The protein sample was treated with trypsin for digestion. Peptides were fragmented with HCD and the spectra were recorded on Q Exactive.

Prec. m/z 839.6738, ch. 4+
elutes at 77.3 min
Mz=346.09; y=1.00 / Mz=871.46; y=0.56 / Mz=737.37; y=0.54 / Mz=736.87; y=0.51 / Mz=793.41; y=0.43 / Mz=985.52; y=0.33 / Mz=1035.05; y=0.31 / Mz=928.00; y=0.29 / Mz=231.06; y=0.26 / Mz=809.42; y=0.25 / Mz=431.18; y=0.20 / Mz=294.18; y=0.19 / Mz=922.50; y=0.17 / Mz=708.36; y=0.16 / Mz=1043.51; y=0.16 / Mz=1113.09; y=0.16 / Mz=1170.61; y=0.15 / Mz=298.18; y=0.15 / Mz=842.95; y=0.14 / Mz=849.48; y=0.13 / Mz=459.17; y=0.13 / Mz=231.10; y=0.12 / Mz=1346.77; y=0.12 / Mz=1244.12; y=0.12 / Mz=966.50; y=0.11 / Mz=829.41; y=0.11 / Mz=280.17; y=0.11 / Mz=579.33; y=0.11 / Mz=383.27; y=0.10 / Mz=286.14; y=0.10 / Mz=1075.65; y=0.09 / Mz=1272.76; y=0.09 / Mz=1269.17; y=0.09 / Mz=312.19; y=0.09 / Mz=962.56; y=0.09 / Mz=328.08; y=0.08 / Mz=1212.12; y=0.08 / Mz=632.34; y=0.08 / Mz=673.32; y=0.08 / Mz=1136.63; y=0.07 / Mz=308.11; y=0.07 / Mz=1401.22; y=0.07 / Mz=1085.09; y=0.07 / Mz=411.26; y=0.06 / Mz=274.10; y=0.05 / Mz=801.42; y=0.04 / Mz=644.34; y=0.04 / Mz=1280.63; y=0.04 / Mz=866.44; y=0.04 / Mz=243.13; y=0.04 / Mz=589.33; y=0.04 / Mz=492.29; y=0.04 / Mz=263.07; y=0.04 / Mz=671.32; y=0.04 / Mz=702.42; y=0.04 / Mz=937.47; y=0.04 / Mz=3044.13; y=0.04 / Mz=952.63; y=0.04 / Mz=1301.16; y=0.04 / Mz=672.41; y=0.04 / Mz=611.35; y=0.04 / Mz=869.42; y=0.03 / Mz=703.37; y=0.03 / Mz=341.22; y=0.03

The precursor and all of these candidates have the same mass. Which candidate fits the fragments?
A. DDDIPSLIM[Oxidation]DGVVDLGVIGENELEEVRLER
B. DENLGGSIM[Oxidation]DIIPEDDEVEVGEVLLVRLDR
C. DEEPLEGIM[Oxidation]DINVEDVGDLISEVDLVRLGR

A
Counting the matched b and y ions gives 17 for A, 2 for B and 0 for C.

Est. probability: 99%
Labelled peaks: 231.06 b(2); 243.13 internal EL; 263.07 internal M[Oxidation]D; 280.17 internal IPS-H2O; 286.14 internal DLG; 298.18 internal IPS; 328.08 b(3)-H2O; 346.09 b(3); 383.27 internal LGVI; 411.26 internal IPSL; 431.18 a(4); 459.17 b(4); 672.41 y(5); 673.32 internal PSLIM[Oxidation]D; 708.36 y(11)++; 736.87 y(12)++; 737.37 y(12)++ iso1; 793.41 y(13)++; 842.95 y(14)++; 869.42 b(8); 871.46 y(15)++; 928.00 y(16)++; 966.50 y(26)+++; 985.52 y(17)++; 1035.05 y(18)++; 1113.09 y(20)++; 1170.61 y(21)++; 1212.12 y(22)-CH4SO++; 1244.12 y(22)++
Apparently also in the isolation window: WTGINALDMGIPLTLITESVFAR [z=3] - 492.29 y(4); 579.33 y(5); 809.42 y(7); 922.50 y(8); 1136.63 y(10); 1346.77 y(12)